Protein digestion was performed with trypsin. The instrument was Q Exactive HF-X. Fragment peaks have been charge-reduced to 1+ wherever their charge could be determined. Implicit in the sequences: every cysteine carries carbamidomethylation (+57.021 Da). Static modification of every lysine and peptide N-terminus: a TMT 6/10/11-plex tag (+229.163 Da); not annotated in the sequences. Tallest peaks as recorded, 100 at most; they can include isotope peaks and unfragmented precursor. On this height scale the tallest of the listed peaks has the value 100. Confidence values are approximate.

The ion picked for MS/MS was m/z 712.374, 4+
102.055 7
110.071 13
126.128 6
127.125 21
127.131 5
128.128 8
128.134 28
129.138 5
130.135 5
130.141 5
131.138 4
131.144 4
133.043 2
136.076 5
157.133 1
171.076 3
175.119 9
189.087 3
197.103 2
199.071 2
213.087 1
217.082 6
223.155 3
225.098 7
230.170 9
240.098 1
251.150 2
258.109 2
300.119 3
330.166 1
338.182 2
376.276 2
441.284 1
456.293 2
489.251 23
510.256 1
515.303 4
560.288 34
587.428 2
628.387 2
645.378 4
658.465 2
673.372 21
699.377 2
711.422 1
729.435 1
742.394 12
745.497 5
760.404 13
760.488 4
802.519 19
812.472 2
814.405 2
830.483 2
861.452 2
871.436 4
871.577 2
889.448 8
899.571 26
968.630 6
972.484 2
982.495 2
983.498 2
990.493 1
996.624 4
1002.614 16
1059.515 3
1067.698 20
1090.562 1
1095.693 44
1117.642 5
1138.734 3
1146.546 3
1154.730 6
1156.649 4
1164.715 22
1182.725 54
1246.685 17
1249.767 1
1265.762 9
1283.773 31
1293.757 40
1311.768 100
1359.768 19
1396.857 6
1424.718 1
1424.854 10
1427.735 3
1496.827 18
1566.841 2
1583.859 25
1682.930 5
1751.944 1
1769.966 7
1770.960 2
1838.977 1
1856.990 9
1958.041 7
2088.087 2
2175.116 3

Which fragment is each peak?
175.119 [y1] | 760.488 [y4] | 1002.614 [y6] | 1117.642 [y7] | 1246.685 [y8] | 1359.768 [y9] | 1496.827 [y10] | 1583.859 [y11] | 1682.930 [y12] | 1769.966 [y13] | 1856.990 [y14] | 1958.041 [y15] | 489.251 [b3] | 560.288 [b4] | 673.372 [b5] | 760.404 [b6] | 889.448 [b7] | 990.493 [b8] | 1566.841 [y11-NH3] | 1751.944 [y13-H2O] | 1838.977 [y14-H2O] | 742.394 [b6-H2O] | 871.436 [b7-H2O] | 972.484 [b8-H2O] | 1059.515 [b9-H2O] | 1146.546 [b10-H2O] | 645.378 [a5] | 861.452 [a7] | 330.166 [int. LSE] | 338.182 [int. SHI] | 102.055 [Imm-E] | 110.071 [Imm-H] | 230.170 [tag ion] | 126.128 [tag reporter] | 127.125 [tag reporter] | 127.131 [tag reporter] | 128.128 [tag reporter] | 128.134 [tag reporter] | 129.138 [tag reporter] | 130.135 [tag reporter] | 130.141 [tag reporter] | 131.138 [tag reporter] | 131.144 [tag reporter] | 1770.960 [y13 M+1]

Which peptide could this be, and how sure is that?
GSDALSETSSVSHIEDLEKVER
Assignment confidence: high